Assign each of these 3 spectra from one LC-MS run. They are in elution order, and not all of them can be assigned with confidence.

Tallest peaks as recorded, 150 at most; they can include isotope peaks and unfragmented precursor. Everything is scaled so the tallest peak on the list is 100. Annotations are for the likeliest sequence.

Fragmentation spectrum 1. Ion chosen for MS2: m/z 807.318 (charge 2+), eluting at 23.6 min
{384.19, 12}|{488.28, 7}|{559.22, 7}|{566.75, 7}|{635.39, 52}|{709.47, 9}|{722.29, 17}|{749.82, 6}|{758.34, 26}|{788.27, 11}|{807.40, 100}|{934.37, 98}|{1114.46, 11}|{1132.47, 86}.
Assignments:
b4-H3PO4	384.19
y4	559.22
y9++	566.75
y5	722.29
p-H3PO4++	758.34
y7	934.37
y9-H2O	1114.46
y9	1132.47
Candidate sequences:
- SLS[Phospho]NPTPDYC[Carbamidomethyl]HDK (confidence 50%)
- S[Phospho]LSNPTPDYC[Carbamidomethyl]HDK (confidence 35%)
The fragments leave the site open.

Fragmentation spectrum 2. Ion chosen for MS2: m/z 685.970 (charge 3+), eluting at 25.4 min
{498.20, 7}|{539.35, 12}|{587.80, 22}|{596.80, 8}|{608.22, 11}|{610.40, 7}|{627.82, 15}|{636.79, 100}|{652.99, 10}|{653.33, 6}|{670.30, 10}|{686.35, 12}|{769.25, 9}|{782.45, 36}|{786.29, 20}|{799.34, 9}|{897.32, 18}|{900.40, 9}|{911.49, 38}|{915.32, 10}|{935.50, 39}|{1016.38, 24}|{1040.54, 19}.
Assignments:
y4	498.20
b5	539.35
b6	610.40
y6-NH3	769.25
b8	782.45
y6	786.29
y7-H2O	897.32
b9	911.49
y7	915.32
y8	1016.38
b10	1040.54
Candidate sequences:
- KPLSLAGDEETEC[Carbamidomethyl]QSS[Phospho]PK (confidence 70%)
- KPLSLAGDEETEC[Carbamidomethyl]QS[Phospho]SPK (confidence 20%)
The fragments leave the site open.

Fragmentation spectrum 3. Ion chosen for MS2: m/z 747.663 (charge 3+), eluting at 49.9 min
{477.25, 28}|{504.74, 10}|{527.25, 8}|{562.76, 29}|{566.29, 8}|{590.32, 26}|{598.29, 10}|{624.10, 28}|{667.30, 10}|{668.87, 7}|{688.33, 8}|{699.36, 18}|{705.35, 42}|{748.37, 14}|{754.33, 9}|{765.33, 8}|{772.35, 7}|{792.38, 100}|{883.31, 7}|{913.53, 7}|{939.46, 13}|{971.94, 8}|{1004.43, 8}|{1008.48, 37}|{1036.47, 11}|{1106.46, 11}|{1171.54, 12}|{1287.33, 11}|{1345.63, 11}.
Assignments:
y4	477.25
y9-H3PO4++	504.74
y5	590.32
y6-NH3	688.33
y6	705.35
y7	792.38
y8	939.46
y19-H3PO4++	971.94
y9-H3PO4	1008.48
y9	1106.46
y10-H3PO4	1171.54
y12-H3PO4	1345.63
Candidate sequences:
- LSPPSSSAASSYS[Phospho]FSDLNSTR (confidence 90%)
Molecular formula: C91H142N25O39P

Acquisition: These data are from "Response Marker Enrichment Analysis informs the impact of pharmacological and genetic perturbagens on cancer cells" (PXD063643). Species: Homo sapiens. Recorded for this sample: strain: MV4-11; material: acute myeloid leukaemia cell line cells; health: acute myeloid leukaemia; treatment: cytarabine; dose: 2 µM; time: 24 h; extract: phosphopeptide enrichment (TiO2). Digestion enzyme: trypsin. Data were collected on Q Exactive.